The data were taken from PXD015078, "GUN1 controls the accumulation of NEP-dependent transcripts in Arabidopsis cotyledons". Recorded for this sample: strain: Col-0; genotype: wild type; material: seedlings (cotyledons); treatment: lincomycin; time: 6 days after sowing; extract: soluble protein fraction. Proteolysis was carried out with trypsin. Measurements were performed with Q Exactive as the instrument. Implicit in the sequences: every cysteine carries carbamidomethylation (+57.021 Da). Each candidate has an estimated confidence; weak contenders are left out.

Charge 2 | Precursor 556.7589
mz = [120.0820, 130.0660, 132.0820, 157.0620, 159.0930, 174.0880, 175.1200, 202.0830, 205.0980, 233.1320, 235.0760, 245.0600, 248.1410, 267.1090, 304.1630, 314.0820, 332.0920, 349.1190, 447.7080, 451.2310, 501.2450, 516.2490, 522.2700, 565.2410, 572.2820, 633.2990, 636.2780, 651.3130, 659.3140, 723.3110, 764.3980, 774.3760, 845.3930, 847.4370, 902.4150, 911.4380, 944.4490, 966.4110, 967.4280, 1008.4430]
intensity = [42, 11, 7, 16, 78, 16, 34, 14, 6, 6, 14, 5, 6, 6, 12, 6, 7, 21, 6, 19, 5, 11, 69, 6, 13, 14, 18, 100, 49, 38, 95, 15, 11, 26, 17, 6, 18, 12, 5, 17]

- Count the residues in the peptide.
  Number of residues: 9.

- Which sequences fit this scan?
  1. NSM[Oxidation]LEAFER, probability 99%

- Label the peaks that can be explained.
  120.0820	Imm-F
174.0880	a2
175.1200	y1
202.0830	b2
235.0760	internal SM[Oxidation]
304.1630	y2
332.0920	b3-NH3
349.1190	b3
447.7080	y7-NH3²⁺
451.2310	y3
522.2700	y4
633.2990	y5-H2O
651.3130	y5
764.3980	y6
847.4370	y7-CH4SO
911.4380	y7

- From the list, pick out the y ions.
  y1, y2, y3, y4, y5, y6 and y7.

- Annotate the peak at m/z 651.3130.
  The peak at m/z 651.3130 comes from y5, that is, the last 5 residues (EAFER), charge 1+.